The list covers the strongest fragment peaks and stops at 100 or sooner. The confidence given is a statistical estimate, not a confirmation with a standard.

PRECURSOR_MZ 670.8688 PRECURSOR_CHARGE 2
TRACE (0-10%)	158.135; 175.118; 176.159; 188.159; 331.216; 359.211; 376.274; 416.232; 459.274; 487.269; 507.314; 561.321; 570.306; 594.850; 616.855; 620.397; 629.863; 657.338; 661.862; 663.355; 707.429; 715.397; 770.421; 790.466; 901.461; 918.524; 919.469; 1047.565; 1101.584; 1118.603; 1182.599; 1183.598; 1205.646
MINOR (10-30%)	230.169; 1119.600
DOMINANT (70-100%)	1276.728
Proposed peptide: (+229.16)-EGAM(+15.99)SLMK(+229.16) (99%)
Mass error: -1.1 ppm | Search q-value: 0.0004 | Residues the ladder does not order: none
Fragment assignments: 230.169 = intact tag | 331.216 = a(1) | 359.211 = b(1) | 376.274 = y(1) | 416.232 = b(2) | 459.274 = a(3) | 487.269 = b(3) | 507.314 = y(2) | 570.306 = b(4)-CH4SO | 620.397 = y(3) | 657.338 = b(5)-CH4SO | 661.862 = prec-H2O^2+ | 707.429 = y(4) | 770.421 = b(6)-CH4SO | 790.466 = y(5)-CH4SO | 901.461 = b(7)-CH4SO | 918.524 = y(7)-CH4SO

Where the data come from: The biological source of the sample is Nematostella vectensis. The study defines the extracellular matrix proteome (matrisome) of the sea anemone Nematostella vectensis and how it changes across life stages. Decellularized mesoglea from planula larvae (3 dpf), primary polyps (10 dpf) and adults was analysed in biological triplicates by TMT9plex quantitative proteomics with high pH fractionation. Experimental condition: material: decellularized mesoglea (extracellular matrix). The proteins were cleaved with trypsin. Measurements were performed with Q Exactive as the instrument.